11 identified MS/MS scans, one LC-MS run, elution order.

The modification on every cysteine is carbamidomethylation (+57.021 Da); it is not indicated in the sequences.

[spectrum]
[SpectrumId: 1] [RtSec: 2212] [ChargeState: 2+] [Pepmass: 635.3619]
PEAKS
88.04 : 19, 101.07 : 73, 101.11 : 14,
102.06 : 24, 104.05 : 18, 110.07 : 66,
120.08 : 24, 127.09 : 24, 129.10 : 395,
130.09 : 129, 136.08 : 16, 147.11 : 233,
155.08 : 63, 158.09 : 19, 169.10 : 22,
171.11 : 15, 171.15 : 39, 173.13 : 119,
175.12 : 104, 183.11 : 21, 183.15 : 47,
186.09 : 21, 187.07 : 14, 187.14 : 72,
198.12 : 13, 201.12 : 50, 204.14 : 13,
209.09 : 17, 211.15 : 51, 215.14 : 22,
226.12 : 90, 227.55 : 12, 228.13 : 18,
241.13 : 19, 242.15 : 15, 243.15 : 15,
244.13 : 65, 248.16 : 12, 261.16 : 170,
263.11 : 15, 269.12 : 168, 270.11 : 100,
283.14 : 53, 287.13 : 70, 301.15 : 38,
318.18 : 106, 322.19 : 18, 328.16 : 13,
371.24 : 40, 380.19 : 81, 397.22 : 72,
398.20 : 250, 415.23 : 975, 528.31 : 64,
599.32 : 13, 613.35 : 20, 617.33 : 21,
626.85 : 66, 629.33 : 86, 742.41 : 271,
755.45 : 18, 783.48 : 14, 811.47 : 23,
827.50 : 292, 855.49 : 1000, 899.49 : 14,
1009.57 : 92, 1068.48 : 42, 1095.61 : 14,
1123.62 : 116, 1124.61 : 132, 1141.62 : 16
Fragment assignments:
m/z 147.11: y1
m/z 261.16: y2
m/z 318.18: y3
m/z 415.23: y4
m/z 528.31: y5
m/z 899.49: y8
m/z 215.14: b2
m/z 371.24: b3
m/z 629.33: b5
m/z 742.41: b6
m/z 855.49: b7
m/z 1009.57: b9
m/z 1123.62: b10
m/z 129.10: y1-H2O
m/z 130.09: y1-NH3
m/z 243.15: y2-H2O
m/z 244.13: y2-NH3
m/z 301.15: y3-NH3
m/z 397.22: y4-H2O
m/z 398.20: y4-NH3
m/z 187.14: a2
m/z 827.50: a7
m/z 1095.61: a10
m/z 626.85: prec-NH3^2
m/z 127.09: int(PG-CO)
m/z 155.08: int(PG)
m/z 183.15: int(LP-CO)
m/z 211.15: int(LP)
m/z 269.12: int(PGN)
m/z 101.11: imm. K
m/z 102.06: imm. E
Proposed sequence: TLREELLPGNK (0.99)

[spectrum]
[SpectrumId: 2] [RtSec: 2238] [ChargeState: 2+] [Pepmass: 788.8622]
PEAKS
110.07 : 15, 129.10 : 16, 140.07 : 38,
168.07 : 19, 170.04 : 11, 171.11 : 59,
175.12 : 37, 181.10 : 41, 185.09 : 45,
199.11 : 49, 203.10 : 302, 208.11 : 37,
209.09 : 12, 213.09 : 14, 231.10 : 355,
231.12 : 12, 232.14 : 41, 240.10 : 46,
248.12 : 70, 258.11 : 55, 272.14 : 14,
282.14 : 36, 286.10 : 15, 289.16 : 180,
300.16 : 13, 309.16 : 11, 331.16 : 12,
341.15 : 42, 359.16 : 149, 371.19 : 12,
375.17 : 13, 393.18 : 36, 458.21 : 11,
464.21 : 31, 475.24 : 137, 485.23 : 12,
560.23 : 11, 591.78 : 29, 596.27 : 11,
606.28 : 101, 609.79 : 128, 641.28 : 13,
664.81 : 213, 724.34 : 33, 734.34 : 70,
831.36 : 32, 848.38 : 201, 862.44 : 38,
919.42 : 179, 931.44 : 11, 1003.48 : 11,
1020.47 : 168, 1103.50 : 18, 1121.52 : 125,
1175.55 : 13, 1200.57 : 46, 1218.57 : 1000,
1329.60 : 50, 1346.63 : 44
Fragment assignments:
m/z 175.12: y1
m/z 232.14: y2
m/z 289.16: y3
m/z 475.24: y4
m/z 606.28: y5
m/z 734.34: y6
m/z 848.38: y7
m/z 919.42: y8
m/z 1020.47: y9
m/z 1121.52: y10
m/z 1218.57: y11
m/z 609.79: y11^2
m/z 1346.63: y12
m/z 231.10: b2
m/z 359.16: b3
m/z 272.14: y3-NH3
m/z 458.21: y4-NH3
m/z 831.36: y7-NH3
m/z 1103.50: y10-H2O
m/z 1200.57: y11-H2O
m/z 1329.60: y12-NH3
m/z 664.81: y12-H2O^2
m/z 213.09: b2-H2O
m/z 341.15: b3-H2O
m/z 641.28: b6-NH3
m/z 203.10: a2
m/z 331.16: a3
m/z 171.11: int(PT-CO)
m/z 181.10: int(PT-H2O)
m/z 199.11: int(PT)
m/z 240.10: int(EQ-H2O)
m/z 258.11: int(EQ)
m/z 282.14: int(PTT-H2O)
m/z 300.16: int(PTT)
m/z 371.19: int(PTTA)
m/z 485.23: int(PTTAN)
Proposed sequence: TEQPTTANQMWGGR (0.99)

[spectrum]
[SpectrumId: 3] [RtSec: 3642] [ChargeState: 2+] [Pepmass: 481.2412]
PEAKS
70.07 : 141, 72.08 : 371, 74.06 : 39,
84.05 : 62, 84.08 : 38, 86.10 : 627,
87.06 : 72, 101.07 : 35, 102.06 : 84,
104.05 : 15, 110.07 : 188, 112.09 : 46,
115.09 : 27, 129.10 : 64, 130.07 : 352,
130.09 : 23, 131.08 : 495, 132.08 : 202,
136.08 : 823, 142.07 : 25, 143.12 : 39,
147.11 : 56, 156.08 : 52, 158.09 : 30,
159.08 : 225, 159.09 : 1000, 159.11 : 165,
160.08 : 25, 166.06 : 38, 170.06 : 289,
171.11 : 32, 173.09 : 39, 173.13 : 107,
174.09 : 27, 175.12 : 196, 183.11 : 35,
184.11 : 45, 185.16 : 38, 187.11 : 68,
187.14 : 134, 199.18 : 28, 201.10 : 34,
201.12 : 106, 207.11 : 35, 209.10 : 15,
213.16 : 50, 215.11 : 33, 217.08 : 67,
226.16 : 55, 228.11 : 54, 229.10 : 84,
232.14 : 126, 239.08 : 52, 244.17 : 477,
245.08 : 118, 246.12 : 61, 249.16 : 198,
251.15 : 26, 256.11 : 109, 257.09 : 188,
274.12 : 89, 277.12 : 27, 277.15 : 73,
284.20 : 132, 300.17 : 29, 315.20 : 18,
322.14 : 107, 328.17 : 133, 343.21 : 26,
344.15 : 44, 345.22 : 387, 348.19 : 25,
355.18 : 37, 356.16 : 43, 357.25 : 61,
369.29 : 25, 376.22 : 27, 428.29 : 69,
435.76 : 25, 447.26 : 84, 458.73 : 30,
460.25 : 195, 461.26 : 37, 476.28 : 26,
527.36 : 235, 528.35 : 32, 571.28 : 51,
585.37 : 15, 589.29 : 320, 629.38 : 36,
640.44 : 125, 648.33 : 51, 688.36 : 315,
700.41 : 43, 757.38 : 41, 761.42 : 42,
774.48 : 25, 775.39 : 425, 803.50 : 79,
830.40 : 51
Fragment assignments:
m/z 175.12: y1
m/z 232.14: y2
m/z 345.22: y3
m/z 460.25: y4
m/z 589.29: y5
m/z 688.36: y6
m/z 775.39: y7
m/z 274.12: b2
m/z 158.09: y1-NH3
m/z 215.11: y2-NH3
m/z 571.28: y5-H2O
m/z 757.38: y7-H2O
m/z 256.11: b2-H2O
m/z 355.18: b3-H2O
m/z 246.12: a2
m/z 344.15: int(VED)
m/z 72.08: imm. V
m/z 84.05: imm. E-H2O
m/z 86.10: imm. L/I
m/z 102.06: imm. E
m/z 112.09: imm. R-NH3
m/z 159.09: imm. W
Proposed sequence: WSVEDLGR (0.99)

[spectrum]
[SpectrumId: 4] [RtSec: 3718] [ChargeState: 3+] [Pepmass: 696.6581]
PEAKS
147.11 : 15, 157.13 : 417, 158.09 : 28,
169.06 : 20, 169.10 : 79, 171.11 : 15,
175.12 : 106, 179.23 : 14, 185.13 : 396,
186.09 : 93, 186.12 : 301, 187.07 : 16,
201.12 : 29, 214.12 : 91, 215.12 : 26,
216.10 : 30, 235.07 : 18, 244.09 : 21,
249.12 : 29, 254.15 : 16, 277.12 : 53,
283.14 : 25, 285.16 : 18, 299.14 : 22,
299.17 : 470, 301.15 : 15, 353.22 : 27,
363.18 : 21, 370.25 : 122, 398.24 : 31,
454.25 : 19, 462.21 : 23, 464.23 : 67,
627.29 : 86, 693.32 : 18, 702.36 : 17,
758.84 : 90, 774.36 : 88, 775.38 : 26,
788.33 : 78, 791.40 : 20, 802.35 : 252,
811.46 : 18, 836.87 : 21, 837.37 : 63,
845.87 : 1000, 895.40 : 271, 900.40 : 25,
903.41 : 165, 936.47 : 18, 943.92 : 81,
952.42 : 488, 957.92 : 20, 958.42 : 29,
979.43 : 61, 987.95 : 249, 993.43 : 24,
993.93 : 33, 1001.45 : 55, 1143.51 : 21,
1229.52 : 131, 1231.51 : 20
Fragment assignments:
m/z 175.12: y1
m/z 363.18: y3
m/z 464.23: y4
m/z 627.29: y5
m/z 774.36: y6
m/z 903.41: y7
m/z 1229.52: y10
m/z 693.32: y11^2
m/z 758.84: y12^2
m/z 802.35: y13^2
m/z 845.87: y14^2
m/z 895.40: y15^2
m/z 952.42: y16^2
m/z 987.95: y17^2
m/z 185.13: b2
m/z 299.17: b3
m/z 398.24: b4
m/z 158.09: y1-NH3
m/z 215.12: y2-NH3
m/z 943.92: y16-NH3^2
m/z 979.43: y17-NH3^2
m/z 157.13: a2
m/z 370.25: a4
m/z 186.09: int(AN)
m/z 186.12: int(NV-CO)
m/z 214.12: int(NV)
m/z 249.12: int(EF-CO)
m/z 277.12: int(EF)
m/z 283.14: int(NVS-H2O)
m/z 285.16: int(ANV)
m/z 301.15: int(NVS)
m/z 462.21: int(SSMR)
Proposed sequence: LANVSSMRPNDEFYTMGR (0.99)

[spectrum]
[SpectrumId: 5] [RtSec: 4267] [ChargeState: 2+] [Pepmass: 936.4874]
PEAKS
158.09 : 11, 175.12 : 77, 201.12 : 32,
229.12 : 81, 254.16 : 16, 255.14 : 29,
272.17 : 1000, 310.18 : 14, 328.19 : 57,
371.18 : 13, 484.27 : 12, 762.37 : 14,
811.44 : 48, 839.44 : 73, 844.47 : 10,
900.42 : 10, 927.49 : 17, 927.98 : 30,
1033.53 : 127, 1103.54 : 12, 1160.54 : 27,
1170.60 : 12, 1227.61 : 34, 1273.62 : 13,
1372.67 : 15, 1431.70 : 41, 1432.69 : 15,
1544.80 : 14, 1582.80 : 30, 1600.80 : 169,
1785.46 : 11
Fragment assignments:
m/z 175.12: y1
m/z 272.17: y2
m/z 1033.53: y9
m/z 1170.60: y10
m/z 1227.61: y11
m/z 1431.70: y13
m/z 1544.80: y14
m/z 229.12: b2
m/z 328.19: b3
m/z 839.44: b8
m/z 1600.80: b15
m/z 158.09: y1-NH3
m/z 254.16: y2-H2O
m/z 255.14: y2-NH3
m/z 310.18: b3-H2O
m/z 1582.80: b15-H2O
m/z 201.12: a2
m/z 811.44: a8
m/z 927.49: prec-H2O^2
m/z 927.98: prec-NH3^2
Proposed sequence: EVVIGFGHPVYTVSDPR (0.99)

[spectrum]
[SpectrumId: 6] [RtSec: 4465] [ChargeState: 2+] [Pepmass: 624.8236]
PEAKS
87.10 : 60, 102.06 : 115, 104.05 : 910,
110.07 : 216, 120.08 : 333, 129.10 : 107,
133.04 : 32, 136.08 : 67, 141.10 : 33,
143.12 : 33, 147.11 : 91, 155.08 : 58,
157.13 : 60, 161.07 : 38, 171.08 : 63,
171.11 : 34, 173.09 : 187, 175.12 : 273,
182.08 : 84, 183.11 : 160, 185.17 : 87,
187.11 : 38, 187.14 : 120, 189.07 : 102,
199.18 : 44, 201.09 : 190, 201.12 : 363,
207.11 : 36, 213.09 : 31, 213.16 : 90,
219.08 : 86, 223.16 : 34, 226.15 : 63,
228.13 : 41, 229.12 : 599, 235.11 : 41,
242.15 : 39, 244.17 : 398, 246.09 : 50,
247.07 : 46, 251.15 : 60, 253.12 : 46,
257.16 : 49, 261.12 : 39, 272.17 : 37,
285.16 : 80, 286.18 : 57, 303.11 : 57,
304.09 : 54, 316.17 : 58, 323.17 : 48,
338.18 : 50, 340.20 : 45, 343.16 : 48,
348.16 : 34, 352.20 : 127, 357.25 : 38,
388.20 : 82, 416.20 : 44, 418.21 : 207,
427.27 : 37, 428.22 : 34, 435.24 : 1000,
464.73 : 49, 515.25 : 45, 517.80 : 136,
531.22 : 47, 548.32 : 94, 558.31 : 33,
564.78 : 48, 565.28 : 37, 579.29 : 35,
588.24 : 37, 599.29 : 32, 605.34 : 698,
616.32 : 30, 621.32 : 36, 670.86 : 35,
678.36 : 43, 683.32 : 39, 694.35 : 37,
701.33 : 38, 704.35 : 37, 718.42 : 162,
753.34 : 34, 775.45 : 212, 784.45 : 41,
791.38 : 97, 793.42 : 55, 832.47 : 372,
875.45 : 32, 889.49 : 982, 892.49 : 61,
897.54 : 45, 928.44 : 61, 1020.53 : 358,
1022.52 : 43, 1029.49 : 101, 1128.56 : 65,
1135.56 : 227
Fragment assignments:
m/z 175.12: y1
m/z 338.18: y2
m/z 435.24: y3
m/z 548.32: y4
m/z 605.34: y5
m/z 718.42: y6
m/z 775.45: y7
m/z 832.47: y8
m/z 889.49: y9
m/z 1020.53: y10
m/z 1135.56: y11
m/z 229.12: b2
m/z 531.22: b6
m/z 701.33: b8
m/z 418.21: y3-NH3
m/z 683.32: b8-H2O
m/z 201.12: a2
m/z 616.32: prec-NH3^2
m/z 143.12: int(GL-CO)
m/z 161.07: int(MG-CO)
m/z 171.11: int(GL)
m/z 189.07: int(MG)
m/z 219.08: int(DM-CO)
m/z 228.13: int(GGL)
m/z 246.09: int(MGG)
m/z 247.07: int(DM)
m/z 261.12: int(PY)
m/z 285.16: int(GGGL)
m/z 303.11: int(MGGG)
m/z 304.09: int(DMG)
m/z 104.05: imm. M
m/z 136.08: imm. Y
Proposed sequence: LDMGGGLGIPYR (0.99)

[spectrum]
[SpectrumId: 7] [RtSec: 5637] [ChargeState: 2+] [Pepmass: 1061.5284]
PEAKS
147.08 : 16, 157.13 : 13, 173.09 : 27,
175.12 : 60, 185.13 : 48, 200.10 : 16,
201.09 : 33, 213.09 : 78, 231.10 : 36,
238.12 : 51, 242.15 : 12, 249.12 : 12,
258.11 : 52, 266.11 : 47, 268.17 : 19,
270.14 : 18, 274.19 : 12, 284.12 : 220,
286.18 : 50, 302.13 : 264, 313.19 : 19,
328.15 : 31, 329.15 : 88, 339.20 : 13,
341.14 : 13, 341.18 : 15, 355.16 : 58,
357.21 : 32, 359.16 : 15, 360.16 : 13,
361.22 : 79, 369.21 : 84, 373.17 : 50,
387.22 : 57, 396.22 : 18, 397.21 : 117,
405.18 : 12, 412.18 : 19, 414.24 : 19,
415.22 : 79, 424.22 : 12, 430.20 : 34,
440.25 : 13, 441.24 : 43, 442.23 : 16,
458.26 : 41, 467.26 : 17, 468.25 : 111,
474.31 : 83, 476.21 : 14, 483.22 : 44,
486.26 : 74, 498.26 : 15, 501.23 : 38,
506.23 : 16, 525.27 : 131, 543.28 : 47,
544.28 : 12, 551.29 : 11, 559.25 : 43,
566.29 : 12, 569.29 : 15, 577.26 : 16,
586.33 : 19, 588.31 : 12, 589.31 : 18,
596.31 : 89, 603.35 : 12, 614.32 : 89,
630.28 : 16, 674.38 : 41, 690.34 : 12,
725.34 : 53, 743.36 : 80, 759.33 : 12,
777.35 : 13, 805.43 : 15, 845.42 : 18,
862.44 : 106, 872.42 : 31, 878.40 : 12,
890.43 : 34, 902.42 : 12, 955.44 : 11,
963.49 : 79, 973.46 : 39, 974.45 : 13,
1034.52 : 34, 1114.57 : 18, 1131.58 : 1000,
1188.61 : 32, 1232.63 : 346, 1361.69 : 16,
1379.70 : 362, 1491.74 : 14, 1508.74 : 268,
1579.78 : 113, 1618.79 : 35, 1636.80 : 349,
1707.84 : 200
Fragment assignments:
m/z 175.12: y1
m/z 274.19: y2
m/z 361.22: y3
m/z 474.31: y4
m/z 603.35: y5
m/z 674.38: y6
m/z 805.43: y7
m/z 862.44: y8
m/z 963.49: y9
m/z 1131.58: y11
m/z 566.29: y11^2
m/z 1232.63: y12
m/z 1379.70: y13
m/z 1508.74: y14
m/z 1579.78: y15
m/z 1636.80: y16
m/z 1707.84: y17
m/z 231.10: b2
m/z 302.13: b3
m/z 415.22: b4
m/z 486.26: b5
m/z 543.28: b6
m/z 614.32: b7
m/z 743.36: b8
m/z 890.43: b9
m/z 586.33: y5-NH3
m/z 845.42: y8-NH3
m/z 1361.69: y13-H2O
m/z 1618.79: y16-H2O
m/z 213.09: b2-H2O
m/z 284.12: b3-H2O
m/z 397.21: b4-H2O
m/z 468.25: b5-H2O
m/z 525.27: b6-H2O
m/z 596.31: b7-H2O
m/z 725.34: b8-H2O
m/z 872.42: b9-H2O
m/z 973.46: b10-H2O
m/z 387.22: a4
m/z 458.26: a5
m/z 157.13: int(AL-CO)
m/z 173.09: int(TA)
m/z 185.13: int(AL)
m/z 200.10: int(AGA)
m/z 201.09: int(AE)
m/z 242.15: int(LAG)
m/z 249.12: int(FT)
m/z 258.11: int(GAE)
m/z 268.17: int(TAL-H2O)
m/z 270.14: int(TPA)
m/z 286.18: int(TAL)
m/z 313.19: int(ALAG)
m/z 329.15: int(AGAE)
m/z 357.21: int(TALA)
m/z 405.18: int(GAEF)
Proposed sequence: ETALAGAEFTPATGMAELSVR (0.99)

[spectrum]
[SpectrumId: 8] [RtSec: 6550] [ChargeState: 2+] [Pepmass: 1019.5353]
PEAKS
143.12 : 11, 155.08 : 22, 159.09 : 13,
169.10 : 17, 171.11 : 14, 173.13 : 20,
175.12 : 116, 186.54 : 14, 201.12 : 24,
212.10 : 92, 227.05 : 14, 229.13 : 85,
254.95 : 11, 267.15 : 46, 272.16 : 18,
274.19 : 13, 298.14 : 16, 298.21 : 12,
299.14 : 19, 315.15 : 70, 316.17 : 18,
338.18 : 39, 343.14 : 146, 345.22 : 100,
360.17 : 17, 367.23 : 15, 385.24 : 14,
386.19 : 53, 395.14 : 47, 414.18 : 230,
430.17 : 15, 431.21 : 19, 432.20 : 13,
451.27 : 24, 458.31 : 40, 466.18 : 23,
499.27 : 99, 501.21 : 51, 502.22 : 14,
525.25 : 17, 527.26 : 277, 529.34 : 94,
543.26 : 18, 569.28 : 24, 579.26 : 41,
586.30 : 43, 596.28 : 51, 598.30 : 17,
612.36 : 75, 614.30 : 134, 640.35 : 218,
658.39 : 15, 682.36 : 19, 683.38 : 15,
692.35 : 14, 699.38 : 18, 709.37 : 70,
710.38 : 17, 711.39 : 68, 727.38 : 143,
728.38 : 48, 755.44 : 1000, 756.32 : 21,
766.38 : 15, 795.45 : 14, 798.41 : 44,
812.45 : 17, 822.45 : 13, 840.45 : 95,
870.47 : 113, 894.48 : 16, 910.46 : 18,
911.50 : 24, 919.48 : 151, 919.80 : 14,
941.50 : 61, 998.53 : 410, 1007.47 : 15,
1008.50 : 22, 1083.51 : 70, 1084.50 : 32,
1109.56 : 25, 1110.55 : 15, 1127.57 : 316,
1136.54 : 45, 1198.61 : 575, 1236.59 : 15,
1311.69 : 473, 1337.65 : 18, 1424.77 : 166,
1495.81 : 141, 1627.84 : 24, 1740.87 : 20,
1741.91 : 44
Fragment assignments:
m/z 175.12: y1
m/z 345.22: y3
m/z 458.31: y4
m/z 529.34: y5
m/z 658.39: y6
m/z 755.44: y7
m/z 870.47: y8
m/z 941.50: y9
m/z 998.53: y10
m/z 1127.57: y11
m/z 1198.61: y12
m/z 1311.69: y13
m/z 1424.77: y14
m/z 1495.81: y15
m/z 919.48: y19^2
m/z 201.12: b2
m/z 543.26: b6
m/z 614.30: b7
m/z 727.38: b8
m/z 911.50: b10
m/z 1109.56: y11-H2O
m/z 1110.55: y11-NH3
m/z 525.25: b6-H2O
m/z 596.28: b7-H2O
m/z 709.37: b8-H2O
m/z 822.45: b9-H2O
m/z 173.13: a2
m/z 586.30: a7
m/z 699.38: a8
m/z 143.12: int(LG-CO)
m/z 155.08: int(PG)
m/z 171.11: int(LG)
m/z 212.10: int(PGG)
m/z 298.14: int(PEA)
m/z 298.21: int(ALL)
m/z 299.14: int(SPGG)
m/z 316.17: int(MAL)
m/z 343.14: int(PGGM)
m/z 414.18: int(PGGMA)
m/z 527.26: int(PGGMAL)
Proposed sequence: LSPGGMALLAEGADPEALGLR (0.99)

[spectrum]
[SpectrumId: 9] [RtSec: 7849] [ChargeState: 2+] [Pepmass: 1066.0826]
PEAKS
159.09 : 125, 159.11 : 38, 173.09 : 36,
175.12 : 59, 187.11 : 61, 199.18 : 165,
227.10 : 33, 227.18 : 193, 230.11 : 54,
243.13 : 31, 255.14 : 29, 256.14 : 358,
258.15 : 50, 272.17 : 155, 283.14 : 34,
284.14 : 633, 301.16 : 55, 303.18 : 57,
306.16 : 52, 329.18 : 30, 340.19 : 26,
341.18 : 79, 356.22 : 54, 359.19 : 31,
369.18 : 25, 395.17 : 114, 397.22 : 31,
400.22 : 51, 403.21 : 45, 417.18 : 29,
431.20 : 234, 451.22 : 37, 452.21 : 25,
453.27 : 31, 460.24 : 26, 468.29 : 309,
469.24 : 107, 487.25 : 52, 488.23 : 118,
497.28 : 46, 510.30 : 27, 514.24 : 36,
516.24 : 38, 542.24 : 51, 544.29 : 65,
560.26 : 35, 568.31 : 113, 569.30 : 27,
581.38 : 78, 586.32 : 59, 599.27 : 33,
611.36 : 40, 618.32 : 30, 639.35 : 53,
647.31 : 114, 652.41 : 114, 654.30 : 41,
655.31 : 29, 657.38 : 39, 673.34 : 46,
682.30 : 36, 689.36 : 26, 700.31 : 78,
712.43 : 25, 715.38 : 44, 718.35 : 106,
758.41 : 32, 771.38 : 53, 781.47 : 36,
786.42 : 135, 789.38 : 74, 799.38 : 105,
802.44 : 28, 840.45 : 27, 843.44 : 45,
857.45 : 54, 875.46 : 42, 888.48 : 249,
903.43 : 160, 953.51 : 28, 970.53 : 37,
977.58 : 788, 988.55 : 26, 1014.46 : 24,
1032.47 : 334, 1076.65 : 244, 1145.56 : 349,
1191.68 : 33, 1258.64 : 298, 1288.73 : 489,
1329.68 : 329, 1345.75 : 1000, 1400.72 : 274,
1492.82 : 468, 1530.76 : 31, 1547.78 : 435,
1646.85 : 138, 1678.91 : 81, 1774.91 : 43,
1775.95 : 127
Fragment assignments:
m/z 175.12: y1
m/z 272.17: y2
m/z 468.29: y4
m/z 581.38: y5
m/z 652.41: y6
m/z 977.58: y9
m/z 1076.65: y10
m/z 1191.68: y11
m/z 1288.73: y12
m/z 1345.75: y13
m/z 1492.82: y14
m/z 1678.91: y15
m/z 1775.95: y16
m/z 888.48: y16^2
m/z 227.18: b2
m/z 356.22: b3
m/z 453.27: b4
m/z 639.35: b5
m/z 786.42: b6
m/z 843.44: b7
m/z 255.14: y2-NH3
m/z 199.18: a2
m/z 611.36: a5
m/z 227.10: int(EP)
m/z 243.13: int(LE)
m/z 256.14: int(PW-CO)
m/z 284.14: int(PW)
m/z 340.19: int(LEP)
m/z 369.18: int(GPDV)
m/z 417.18: int(FGPD)
m/z 488.23: int(PWFG)
m/z 700.31: int(PWFGPD)
m/z 159.09: imm. W
Proposed sequence: LLEPWFGPDVPVEALPVPR (0.99)
Apparently also in the isolation window: SVATQVFAALLENAASEQGAR (2+), giving b2 187.11, b3 258.15, y3 303.18, b4 359.19, b5 487.25, b6 586.32, y6 647.31, y7 718.35, y8 789.38, b9 875.46, y9 903.43, b10 988.55, y10 1032.47, y11 1145.56, y12 1258.64, y13 1329.68, y14 1400.72, y15 1547.78, y16 1646.85, y17 1774.91

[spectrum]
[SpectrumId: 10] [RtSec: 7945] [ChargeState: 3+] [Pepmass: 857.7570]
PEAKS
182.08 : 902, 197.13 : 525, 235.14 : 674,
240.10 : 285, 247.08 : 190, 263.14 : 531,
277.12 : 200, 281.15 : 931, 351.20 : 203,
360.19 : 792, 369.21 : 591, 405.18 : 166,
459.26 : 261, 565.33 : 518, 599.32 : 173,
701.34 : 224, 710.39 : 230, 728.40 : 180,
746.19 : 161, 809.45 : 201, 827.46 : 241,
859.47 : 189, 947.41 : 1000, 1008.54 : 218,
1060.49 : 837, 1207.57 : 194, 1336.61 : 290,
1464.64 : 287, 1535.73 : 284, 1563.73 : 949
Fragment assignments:
m/z 182.08: y1
m/z 281.15: y2
m/z 1008.54: y9
m/z 701.34: b6
m/z 947.41: b8
m/z 1060.49: b9
m/z 1207.57: b10
m/z 1336.61: b11
m/z 1464.64: b12
m/z 1563.73: b13
m/z 263.14: y2-H2O
m/z 1535.73: a13
m/z 197.13: int(VP)
m/z 247.08: int(MD)
m/z 277.12: int(FE)
m/z 360.19: int(PVY)
m/z 369.21: int(PIGT)
m/z 405.18: int(FEQ)
m/z 459.26: int(PVYV)
m/z 565.33: int(PIGTPV)
Proposed sequence: MRNEAVMDLFEQVPIGTPVYVY (0.90)

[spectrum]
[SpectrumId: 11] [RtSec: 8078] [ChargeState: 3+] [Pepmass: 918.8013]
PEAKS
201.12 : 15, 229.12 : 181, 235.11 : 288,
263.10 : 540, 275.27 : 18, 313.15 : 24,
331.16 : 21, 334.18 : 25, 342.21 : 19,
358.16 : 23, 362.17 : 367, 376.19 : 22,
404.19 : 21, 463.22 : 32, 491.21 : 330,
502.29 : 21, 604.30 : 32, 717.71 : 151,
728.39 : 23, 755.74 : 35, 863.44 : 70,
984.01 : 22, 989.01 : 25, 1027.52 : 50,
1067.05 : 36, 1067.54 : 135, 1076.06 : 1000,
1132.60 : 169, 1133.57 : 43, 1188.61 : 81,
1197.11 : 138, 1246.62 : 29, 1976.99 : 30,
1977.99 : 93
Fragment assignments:
m/z 502.29: y4
m/z 728.39: y6
m/z 863.44: y13^2
m/z 984.01: y15^2
m/z 1027.52: y16^2
m/z 1076.06: y17^2
m/z 1132.60: y18^2
m/z 1197.11: y19^2
m/z 263.10: b2
m/z 362.17: b3
m/z 491.21: b4
m/z 604.30: b5
m/z 1067.05: y17-H2O^2
m/z 1067.54: y17-NH3^2
m/z 1188.61: y19-NH3^2
m/z 235.11: a2
m/z 334.18: a3
m/z 463.22: a4
m/z 201.12: int(VE-CO)
m/z 229.12: int(VE)
m/z 313.15: int(PSQ)
m/z 376.19: int(FVE)
Proposed sequence: DFVELPSQLFEHWLERPEVLDR (0.90)

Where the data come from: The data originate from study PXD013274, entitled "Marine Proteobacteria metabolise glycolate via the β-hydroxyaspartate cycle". Species of origin: Paracoccus denitrificans PD1222. Sample details: strain: PD1222; material: cells; time: mid-exponential phase; extract: SDS lysate, tryptic peptides (SP3). Cleavage enzyme: trypsin. Data acquired on Q Exactive.